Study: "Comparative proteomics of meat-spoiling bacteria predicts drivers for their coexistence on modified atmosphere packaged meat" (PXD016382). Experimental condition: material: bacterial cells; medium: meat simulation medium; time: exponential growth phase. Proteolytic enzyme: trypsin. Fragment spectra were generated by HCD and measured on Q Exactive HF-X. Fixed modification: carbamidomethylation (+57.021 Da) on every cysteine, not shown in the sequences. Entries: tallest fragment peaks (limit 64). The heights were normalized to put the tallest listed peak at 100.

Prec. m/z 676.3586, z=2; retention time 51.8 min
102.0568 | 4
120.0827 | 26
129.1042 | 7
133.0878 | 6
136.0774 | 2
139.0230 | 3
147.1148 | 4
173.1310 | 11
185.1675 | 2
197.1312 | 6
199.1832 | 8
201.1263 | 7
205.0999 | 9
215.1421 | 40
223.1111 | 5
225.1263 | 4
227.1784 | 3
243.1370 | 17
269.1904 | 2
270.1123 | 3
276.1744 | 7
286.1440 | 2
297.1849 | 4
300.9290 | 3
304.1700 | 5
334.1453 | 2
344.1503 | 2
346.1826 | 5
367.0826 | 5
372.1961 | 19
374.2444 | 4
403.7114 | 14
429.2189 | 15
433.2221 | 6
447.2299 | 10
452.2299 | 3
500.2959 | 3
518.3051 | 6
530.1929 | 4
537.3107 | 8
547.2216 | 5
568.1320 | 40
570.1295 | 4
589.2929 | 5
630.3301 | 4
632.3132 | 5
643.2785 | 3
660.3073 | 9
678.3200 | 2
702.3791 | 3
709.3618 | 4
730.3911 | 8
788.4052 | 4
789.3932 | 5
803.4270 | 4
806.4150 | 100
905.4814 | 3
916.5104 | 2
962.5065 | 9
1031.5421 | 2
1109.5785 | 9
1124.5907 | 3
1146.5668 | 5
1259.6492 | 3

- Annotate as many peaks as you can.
  y1 (147.1148) | y3 (374.2444) | y4 (537.3107) | y6 (709.3618) | y7 (806.4150) | y7++ (403.7114) | y8 (905.4814) | y9 (962.5065) | y10 (1109.5785) | b2 (243.1370) | b4 (447.2299) | y1-H2O (129.1042) | y6-H2O++ (346.1826) | y7-H2O (788.4052) | y7-NH3 (789.3932) | b2-H2O (225.1263) | b3-H2O (372.1961) | b4-H2O (429.2189) | a1 (102.0568) | a2 (215.1421) | VP internal (197.1312) | FG internal (205.0999) | PGD internal (270.1123) | FGV internal (304.1700) | PGDYN internal (547.2216) | PGDYNL internal (660.3073) | imm. F (120.0827) | imm. Y (136.0774)

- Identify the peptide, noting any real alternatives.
  EIFGVPGDYNLK, probability 99%

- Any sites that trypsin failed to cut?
  None.

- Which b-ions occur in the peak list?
  b2 and b4.